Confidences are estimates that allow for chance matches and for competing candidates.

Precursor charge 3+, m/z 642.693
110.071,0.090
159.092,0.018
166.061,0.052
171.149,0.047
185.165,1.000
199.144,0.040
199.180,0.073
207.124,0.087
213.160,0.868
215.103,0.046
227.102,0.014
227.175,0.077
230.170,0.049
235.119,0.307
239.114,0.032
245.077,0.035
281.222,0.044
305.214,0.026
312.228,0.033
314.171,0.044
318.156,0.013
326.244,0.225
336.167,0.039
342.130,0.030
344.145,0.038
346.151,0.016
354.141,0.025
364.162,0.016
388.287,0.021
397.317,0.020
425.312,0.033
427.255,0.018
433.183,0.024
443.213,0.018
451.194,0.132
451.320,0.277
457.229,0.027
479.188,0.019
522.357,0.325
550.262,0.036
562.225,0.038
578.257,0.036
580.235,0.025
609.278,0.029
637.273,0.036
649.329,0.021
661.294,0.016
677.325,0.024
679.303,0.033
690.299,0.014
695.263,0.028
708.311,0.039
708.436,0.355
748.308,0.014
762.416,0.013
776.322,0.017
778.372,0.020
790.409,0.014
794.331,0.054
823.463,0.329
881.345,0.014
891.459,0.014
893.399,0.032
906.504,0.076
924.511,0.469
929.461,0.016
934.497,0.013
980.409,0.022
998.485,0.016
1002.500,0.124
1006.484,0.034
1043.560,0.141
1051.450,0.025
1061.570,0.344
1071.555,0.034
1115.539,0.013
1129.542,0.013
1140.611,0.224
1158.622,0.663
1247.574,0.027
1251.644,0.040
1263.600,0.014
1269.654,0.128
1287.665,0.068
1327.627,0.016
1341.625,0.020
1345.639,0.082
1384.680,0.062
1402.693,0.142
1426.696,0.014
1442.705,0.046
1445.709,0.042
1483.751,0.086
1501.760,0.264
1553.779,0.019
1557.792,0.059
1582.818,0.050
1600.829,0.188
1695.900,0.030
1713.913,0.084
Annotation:
- 451.320: y1 +K(tmtpro)
- 522.357: y2 +A
- 708.436: y3 +W
- 823.463: y4 +D
- 924.511: y5 +T
- 1061.570: y6 +H
- 1158.622: y7 +P
- 1287.665: y8 +E
- 1402.693: y9 +D
- 1501.760: y10 +V
- 1600.829: y11 +V
- 1713.913: y12 +L
- 213.160: b2 +VL
- 326.244: b3 +L
- 425.312: b4 +V
- 906.504: y5-H2O
- 1043.560: y6-H2O
- 1140.611: y7-H2O
- 1269.654: y8-H2O
- 1384.680: y9-H2O
- 1483.751: y10-H2O
- 1582.818: y11-H2O
- 1695.900: y12-H2O
- 185.165: a2
- 397.317: a4
- 171.149: VV-CO internal
- 199.144: VV internal
- 199.180: LL-CO internal
- 207.124: PH-CO internal
- 215.103: VD internal
- 227.102: EP internal
- 227.175: LL internal
- 235.119: PH internal
- 239.114: HT internal
- 245.077: DE internal
- 312.228: LVV internal
- 314.171: VVD internal
- 318.156: PHT-H2O internal
- 336.167: PHT internal
- 342.130: DEP internal
- 344.145: VDE internal
- 346.151: EPH-H2O internal
- 354.141: HTD internal
- 364.162: EPH internal
- 427.255: LVVD internal
- 443.213: VVDE internal
- 451.194: PHTD internal
- 479.188: DEPH internal
- 637.273: PHTDW internal
- 708.311: PHTDWA internal
- 110.071: imm(H)
- 159.092: imm(W)
- 305.214: cleaved tag
Peptide candidates:
#1 VLLVVDEPHTDWAK(tmtpro) (confidence 0.99)
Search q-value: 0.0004; Protein: Synapsin-2 (Syn2, Q63537); Organism: Rattus norvegicus; Precursor neutral mass: 1925.057 Da; Stretches of unproven order: V1-L2

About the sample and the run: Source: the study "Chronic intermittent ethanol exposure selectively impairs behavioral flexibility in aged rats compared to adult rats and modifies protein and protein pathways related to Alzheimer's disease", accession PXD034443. Species: Rattus norvegicus. Experimental condition: material: hippocampus; time: young adult (8 weeks old at start); tmt mix: ethanol gavage and water gavage rats; fraction: 21. The proteins were cleaved with trypsin. Spectrometer: Q Exactive HF.